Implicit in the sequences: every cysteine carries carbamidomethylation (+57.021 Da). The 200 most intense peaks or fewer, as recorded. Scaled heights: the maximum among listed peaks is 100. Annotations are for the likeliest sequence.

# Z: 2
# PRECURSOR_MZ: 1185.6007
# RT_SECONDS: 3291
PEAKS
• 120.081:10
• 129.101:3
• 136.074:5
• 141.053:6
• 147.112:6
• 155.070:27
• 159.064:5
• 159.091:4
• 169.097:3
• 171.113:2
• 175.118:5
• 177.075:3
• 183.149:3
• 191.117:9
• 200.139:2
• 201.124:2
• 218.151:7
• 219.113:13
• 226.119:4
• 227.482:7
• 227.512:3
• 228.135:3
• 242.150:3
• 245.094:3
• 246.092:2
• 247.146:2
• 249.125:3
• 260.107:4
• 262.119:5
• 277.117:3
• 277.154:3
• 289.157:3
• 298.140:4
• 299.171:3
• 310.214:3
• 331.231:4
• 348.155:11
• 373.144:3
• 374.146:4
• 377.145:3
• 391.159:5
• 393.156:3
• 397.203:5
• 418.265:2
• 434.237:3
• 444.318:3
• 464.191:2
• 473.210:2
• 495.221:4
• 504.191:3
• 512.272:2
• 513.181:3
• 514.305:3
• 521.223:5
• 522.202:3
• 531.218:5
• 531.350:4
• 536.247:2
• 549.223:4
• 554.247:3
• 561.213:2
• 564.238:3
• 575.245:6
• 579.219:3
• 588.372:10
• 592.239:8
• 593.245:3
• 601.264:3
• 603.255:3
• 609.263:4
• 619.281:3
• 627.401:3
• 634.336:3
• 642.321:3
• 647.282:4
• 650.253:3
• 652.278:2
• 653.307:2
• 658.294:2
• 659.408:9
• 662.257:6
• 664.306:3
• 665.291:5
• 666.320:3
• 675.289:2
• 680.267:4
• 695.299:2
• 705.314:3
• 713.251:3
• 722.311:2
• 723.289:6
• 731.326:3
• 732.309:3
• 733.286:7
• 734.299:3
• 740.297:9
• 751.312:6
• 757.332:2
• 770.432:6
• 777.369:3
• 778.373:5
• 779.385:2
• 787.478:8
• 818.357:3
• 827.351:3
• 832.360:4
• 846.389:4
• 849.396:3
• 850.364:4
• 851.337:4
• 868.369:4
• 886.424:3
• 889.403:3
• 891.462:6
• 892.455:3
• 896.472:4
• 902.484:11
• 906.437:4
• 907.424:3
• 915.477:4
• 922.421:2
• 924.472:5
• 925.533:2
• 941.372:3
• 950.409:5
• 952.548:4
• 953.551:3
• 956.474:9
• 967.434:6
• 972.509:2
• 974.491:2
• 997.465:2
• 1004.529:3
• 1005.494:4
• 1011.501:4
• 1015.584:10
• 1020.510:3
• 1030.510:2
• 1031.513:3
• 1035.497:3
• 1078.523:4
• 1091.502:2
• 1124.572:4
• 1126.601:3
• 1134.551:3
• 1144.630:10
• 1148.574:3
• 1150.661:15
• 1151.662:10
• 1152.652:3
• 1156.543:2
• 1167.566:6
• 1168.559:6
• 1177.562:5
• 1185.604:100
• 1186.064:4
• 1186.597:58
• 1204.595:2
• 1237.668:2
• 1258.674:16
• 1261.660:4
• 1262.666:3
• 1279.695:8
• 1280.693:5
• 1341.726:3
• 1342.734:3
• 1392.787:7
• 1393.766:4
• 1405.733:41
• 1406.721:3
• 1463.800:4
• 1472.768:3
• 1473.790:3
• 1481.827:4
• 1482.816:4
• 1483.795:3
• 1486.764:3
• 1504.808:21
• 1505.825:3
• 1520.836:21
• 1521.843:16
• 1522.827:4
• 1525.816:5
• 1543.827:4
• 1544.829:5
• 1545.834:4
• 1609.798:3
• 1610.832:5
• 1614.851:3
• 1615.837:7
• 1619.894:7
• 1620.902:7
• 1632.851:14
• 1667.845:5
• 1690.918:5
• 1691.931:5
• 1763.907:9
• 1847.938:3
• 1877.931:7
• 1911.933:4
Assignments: y1+ +K = 147.112, y7+ = 925.533, y9+ +PQ = 1150.661, y10+ +E = 1279.695, y11+ +I = 1392.787, y12+ +A = 1463.800, y13+ +G = 1520.836, y14+ +V = 1619.894, y15+ +A = 1690.918, b6+ = 549.223, b7+ +M = 680.267, b8+ +A = 751.312, b9+ +V = 850.364, b12+ +GAI = 1091.502, y1-H2O+ = 129.101, y10-H2O+ = 1261.660, y16-H2O++ = 902.484, y18-H2O++ = 1004.529, b6-H2O+ = 531.218, b7-H2O+ = 662.257, b8-H2O+ = 733.286, b9-H2O+ = 832.360, precursor++ = 1185.604, internal GAI = 242.150, internal GGF = 262.119, internal AVGA = 299.171, internal DGGF = 377.145, internal GGFM = 393.156, internal PQFY = 536.247, internal PQFYE = 665.291, internal PQFYEL = 778.373, F immonium = 120.081, Y immonium = 136.074, y9+ isotope = 1151.662, y10-H2O+ isotope = 1262.666, y10+ isotope = 1280.693, y13+ isotope = 1521.843, y14+ isotope = 1620.902, y15+ isotope = 1691.931
Interpretation: TADGGFMAVGAIEPQFYELLIK
Probability: 90%
Also possible: n/a
Modifications: none
Elemental formula: C110H168N24O32S
Monoisotopic mass: 2369.1977 Da
Share of listed intensity explained: 29%
Bond coverage: 10 of 21
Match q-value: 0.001
Measured neutral mass: 2369.187 Da

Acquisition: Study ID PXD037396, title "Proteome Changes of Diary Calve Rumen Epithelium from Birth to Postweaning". The sample derives from Bos taurus. The sample: strain: Holstein; material: rumen epithelium. Proteolysis was carried out with trypsin. MS instrument: Q Exactive HF | fragmentation: HCD.